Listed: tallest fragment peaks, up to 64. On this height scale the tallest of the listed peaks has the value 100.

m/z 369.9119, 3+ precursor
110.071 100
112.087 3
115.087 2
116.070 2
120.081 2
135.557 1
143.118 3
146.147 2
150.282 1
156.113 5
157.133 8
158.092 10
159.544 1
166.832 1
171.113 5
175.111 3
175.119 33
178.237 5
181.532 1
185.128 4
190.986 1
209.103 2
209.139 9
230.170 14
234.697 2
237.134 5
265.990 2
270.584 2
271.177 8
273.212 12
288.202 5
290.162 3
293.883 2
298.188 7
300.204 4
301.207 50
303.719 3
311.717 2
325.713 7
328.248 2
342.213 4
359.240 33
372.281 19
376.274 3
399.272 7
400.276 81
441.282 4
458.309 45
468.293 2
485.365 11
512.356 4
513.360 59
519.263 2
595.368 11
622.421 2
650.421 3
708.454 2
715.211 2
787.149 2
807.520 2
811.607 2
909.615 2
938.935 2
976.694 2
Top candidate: [+229.1629]-AVLHVALR
Confidence in the match: 99%
Elemental formula: C48[13C]4H91N14[15N]O11
Calculated monoisotopic mass: 1106.7127 Da
Cleavages seen: 7 of 7
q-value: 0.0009
Protein match: Glucose-6-phosphate isomerase (GPI, A0ABI7XMM7)
Position in protein: 177-184
Species: Felis catus
Neutral mass: 1106.714 Da
Stretches of unproven order: none
Assignments: y1 +R = 175.119, y2 +L = 288.202, y3 +A = 359.240, y4 +V = 458.309, y5 +H = 595.368, y5++ = 298.188, y6 +L = 708.454, y7 +V = 807.520, b1 +[+229.1629]-A = 301.207, b2 +V = 400.276, b3 +L = 513.360, b4 +H = 650.421, b4++ = 325.713, y1-NH3 = 158.092, y2-NH3 = 271.177, y3-NH3 = 342.213, y4-NH3 = 441.282, a1 = 273.212, a2 = 372.281, a3 = 485.365, a4 = 622.421, int VA-CO = 143.118, int AL-CO = 157.133, int VA = 171.113, int AL = 185.128, int HV-CO = 209.139, int HV = 237.134, imm H = 110.071, imm R-NH3 = 112.087, intact tag = 230.170

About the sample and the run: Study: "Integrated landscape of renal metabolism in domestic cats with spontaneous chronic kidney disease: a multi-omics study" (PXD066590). The sample was obtained from Felis catus. Sample conditions: material: kidney medulla. The protease here was trypsin. Data were collected on Orbitrap Fusion Lumos.